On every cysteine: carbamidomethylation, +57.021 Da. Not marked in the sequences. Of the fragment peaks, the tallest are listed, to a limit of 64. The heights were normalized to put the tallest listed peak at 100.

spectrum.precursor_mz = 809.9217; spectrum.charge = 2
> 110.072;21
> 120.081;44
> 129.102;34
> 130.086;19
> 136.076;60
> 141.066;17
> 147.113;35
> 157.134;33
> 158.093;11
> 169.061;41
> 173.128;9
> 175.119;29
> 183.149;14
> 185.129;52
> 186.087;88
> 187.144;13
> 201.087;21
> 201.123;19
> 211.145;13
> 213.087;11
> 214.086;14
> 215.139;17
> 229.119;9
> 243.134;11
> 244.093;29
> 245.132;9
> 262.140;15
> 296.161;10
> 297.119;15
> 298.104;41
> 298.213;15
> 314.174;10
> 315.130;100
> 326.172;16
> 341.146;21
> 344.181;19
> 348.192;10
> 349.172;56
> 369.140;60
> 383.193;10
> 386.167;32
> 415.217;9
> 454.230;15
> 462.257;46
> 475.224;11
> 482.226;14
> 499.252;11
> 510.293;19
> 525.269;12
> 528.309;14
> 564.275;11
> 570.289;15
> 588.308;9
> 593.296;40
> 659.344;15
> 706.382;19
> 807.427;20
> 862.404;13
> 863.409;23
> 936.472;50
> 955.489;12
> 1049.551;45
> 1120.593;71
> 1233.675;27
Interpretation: ANEALAIETLMISDK
Confidence: 0.99
Theoretical neutral mass: 1617.8284 Da
Precursor error: +0.3 ppm
Matched intensity: 73%
Measured neutral mass: 1617.829 Da
Marked peaks: [(129.102, "y1-H2O"), (130.086, "y1-NH3"), (147.113, "y1"), (157.134, "internal AL-CO"), (158.093, "a2"), (169.061, "b2-NH3"), (173.128, "internal IS-CO"), (185.129, "internal AL"), (186.087, "b2"), (187.144, "internal TL-CO"), (201.087, "internal EA"), (201.123, "internal IS"), (215.139, "internal TL"), (243.134, "internal IE"), (244.093, "internal NE"), (245.132, "internal LM"), (262.140, "y2"), (297.119, "b3-H2O"), (298.104, "b3-NH3"), (298.213, "internal LAI"), (315.130, "b3"), (326.172, "internal IET-H2O"), (344.181, "internal IET"), (349.172, "y3"), (369.140, "b4-NH3"), (386.167, "b4"), (415.217, "internal AIET"), (462.257, "y4"), (475.224, "internal ETLM"), (482.226, "b5-NH3"), (499.252, "b5"), (570.289, "b6"), (593.296, "y5"), (706.382, "y6"), (807.427, "y7"), (936.472, "y8"), (1049.551, "y9"), (1120.593, "y10"), (1233.675, "y11")]

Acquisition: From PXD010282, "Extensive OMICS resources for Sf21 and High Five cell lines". Species listed for the study: Spodoptera frugiperda and Trichoplusia ni. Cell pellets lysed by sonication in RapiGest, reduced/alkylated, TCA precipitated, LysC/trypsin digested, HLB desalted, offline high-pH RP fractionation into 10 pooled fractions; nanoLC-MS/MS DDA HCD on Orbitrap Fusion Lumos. Sample conditions: strain: Sf21; material: cells; extract: tryptic peptides, high pH reversed-phase prefractionated; method: MaxQuant Andromeda peak list, HCD FTMS. The sample was digested using trypsin. Note that fragments of known charge are reported as if singly charged.